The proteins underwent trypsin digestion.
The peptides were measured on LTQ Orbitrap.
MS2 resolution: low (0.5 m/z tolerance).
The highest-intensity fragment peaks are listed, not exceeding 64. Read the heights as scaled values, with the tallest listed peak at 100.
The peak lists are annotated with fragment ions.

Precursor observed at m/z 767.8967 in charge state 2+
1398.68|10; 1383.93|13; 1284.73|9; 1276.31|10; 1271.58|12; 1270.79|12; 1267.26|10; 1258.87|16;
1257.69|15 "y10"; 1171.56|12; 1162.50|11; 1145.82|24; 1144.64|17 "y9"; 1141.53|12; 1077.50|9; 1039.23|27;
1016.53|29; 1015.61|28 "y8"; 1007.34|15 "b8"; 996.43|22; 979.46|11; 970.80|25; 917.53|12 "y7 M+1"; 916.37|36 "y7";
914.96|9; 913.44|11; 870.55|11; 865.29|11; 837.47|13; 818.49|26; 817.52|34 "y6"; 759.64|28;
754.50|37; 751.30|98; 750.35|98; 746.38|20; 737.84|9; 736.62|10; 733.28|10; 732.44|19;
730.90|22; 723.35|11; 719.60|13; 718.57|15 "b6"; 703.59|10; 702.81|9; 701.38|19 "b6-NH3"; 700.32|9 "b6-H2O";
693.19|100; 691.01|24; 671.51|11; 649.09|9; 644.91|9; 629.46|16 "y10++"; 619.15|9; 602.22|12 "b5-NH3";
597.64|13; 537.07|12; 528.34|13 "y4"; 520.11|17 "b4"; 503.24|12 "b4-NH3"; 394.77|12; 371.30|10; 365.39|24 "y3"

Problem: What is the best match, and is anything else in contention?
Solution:
1) YNIEVVC[Carbamidomethyl]EYIVK[Label:13C(6)] [0.99]

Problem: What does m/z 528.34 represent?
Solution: m/z 528.34: y4, the last 4 residues (YIVK), charge 1+.